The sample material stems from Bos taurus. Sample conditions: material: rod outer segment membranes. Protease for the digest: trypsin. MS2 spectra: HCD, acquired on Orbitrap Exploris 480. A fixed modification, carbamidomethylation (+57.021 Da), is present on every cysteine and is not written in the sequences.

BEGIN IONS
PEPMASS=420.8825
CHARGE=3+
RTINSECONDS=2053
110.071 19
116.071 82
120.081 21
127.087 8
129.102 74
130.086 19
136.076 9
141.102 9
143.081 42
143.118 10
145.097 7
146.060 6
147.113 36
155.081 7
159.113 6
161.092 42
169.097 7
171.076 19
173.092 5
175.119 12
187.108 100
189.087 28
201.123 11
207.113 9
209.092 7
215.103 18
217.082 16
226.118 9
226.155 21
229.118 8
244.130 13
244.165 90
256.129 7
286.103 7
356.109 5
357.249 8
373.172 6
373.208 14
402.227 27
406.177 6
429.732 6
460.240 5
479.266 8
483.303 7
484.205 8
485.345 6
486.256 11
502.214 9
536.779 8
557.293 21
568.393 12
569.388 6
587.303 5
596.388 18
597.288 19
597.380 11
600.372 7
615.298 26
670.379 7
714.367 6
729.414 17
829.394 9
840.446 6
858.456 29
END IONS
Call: STDVEEDKIPK (prob. 0.99)
Theoretical neutral mass: 1259.6245 Da
Protein: S-arrestin (SAG, P08168)
Protein positions: 156-166
Protein's organism: Bos taurus
Neutral mass: 1259.626 Da
Order taken from the database: none
Peak identities:
y1	147.113
y2	244.165
y3	357.249
y4	485.345
y5	600.372
y6	729.414
y7	858.456
y7^2+	429.732
y8^2+	479.266
y9^2+	536.779
y10^2+	587.303
b2	189.087
y1-H2O	129.102
y1-NH3	130.086
y2-H2O	226.155
y7-H2O	840.446
b2-H2O	171.076
b3-H2O	286.103
a2	161.092
int. EDK	373.172
int. EDKI	486.256
int. EEDK	502.214